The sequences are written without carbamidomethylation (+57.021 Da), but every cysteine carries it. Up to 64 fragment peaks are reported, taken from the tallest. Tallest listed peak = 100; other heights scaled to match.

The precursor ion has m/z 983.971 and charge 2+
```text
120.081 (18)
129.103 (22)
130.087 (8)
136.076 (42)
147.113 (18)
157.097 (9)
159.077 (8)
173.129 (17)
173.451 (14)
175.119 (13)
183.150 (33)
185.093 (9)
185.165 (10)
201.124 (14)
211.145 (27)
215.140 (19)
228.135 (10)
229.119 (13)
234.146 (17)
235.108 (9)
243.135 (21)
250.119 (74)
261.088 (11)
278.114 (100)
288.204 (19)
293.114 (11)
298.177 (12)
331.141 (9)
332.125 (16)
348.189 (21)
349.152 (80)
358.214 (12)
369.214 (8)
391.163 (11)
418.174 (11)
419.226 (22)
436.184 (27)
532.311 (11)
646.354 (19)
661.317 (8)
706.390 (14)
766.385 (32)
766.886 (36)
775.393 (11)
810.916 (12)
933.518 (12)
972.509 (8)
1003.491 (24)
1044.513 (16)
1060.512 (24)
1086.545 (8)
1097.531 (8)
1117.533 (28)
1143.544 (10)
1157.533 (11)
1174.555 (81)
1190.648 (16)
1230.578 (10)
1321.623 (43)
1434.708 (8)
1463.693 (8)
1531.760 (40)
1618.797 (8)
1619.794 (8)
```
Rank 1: NYASPLFGGGPMENLANSK (confidence 99%)
PTMs: none
Calculated monoisotopic mass: 1965.9255 Da
Intensity explained: 78%
Cleavages seen: 16 of 18
Observed mass: 1965.927 Da
Order not fixed by the main ion series: N1-Y2, P11-M12
Assigned peaks: 120.081 -> immonium F; 129.103 -> y1-H2O; 130.087 -> y1-NH3; 136.076 -> immonium Y; 147.113 -> y1; 157.097 -> SP-CO internal; 159.077 -> AS internal; 183.150 -> PL-CO internal; 185.093 -> SP internal; 211.145 -> PL internal; 228.135 -> NL internal; 234.146 -> y2; 235.108 -> YA internal; 250.119 -> a2; 261.088 -> b2-NH3; 278.114 -> b2; 298.177 -> SPL internal; 331.141 -> b3-H2O; 332.125 -> b3-NH3; 348.189 -> y3; 349.152 -> b3; 358.214 -> PLF internal; 369.214 -> ASPL internal; 418.174 -> b4-H2O; 419.226 -> y4; 436.184 -> b4; 532.311 -> y5; 646.354 -> y6; 661.317 -> y13++; 766.385 -> y15++; 766.886 -> y15++ M+1; 775.393 -> y7; 1003.491 -> y9; 1060.512 -> y10; 1117.533 -> y11; 1157.533 -> y12-NH3; 1174.555 -> y12; 1321.623 -> y13; 1434.708 -> y14; 1531.760 -> y15; 1618.797 -> y16; 1619.794 -> y16 M+1

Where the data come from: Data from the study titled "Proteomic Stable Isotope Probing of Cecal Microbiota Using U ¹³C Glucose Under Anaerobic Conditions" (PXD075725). The sample: organism: mouse cecal microbiota; treatment: 100% U-13C glucose labelling; medium: deoxygenated M9 medium with 0.3 g/L sodium thioglycolate; setting: anaerobic incubation. Cleaved with trypsin. Mass spectrometer Orbitrap Fusion Lumos, fragmentation HCD.